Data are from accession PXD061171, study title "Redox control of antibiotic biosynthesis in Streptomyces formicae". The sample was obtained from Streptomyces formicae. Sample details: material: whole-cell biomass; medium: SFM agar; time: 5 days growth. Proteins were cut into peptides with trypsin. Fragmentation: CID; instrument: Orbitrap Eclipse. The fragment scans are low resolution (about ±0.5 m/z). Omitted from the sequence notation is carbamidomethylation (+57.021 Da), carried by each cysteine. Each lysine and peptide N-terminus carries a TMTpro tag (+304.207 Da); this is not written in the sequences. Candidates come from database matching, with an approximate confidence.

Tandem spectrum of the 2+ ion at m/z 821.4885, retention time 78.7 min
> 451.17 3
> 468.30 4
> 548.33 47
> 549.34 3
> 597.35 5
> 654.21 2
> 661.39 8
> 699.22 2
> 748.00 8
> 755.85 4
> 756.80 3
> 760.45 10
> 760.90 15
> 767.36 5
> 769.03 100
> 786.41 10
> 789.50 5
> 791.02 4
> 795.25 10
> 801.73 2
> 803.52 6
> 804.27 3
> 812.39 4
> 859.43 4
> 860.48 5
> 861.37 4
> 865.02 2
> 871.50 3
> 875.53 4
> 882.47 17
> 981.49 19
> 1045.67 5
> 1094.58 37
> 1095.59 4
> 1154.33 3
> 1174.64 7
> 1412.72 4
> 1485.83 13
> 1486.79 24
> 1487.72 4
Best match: YEGLDVLPK - 0.99
Explained intensity: 44%
Backbone bonds with an ion: 8 of 8
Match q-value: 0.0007
Protein match: Oxidoreductase (KY5_6677, A0A291QJS7)
Position in protein: 151-159
Organism: Streptomyces formicae
Peak assignments:
| m/z | ion |
|---|---|
| 451.17 | y1 |
| 548.33 | y2 |
| 661.39 | y3 |
| 760.45 | y4 |
| 875.53 | y5 |
| 1045.67 | y7 |
| 1174.64 | y8 |
| 468.30 | b1 |
| 597.35 | b2 |
| 654.21 | b3 |
| 767.36 | b4 |
| 882.47 | b5 |
| 981.49 | b6 |
| 1094.58 | b7 |
| 812.39 | parent-H2O 2+ |
| 549.34 | y2 iso1 |
| 1095.59 | b7 iso1 |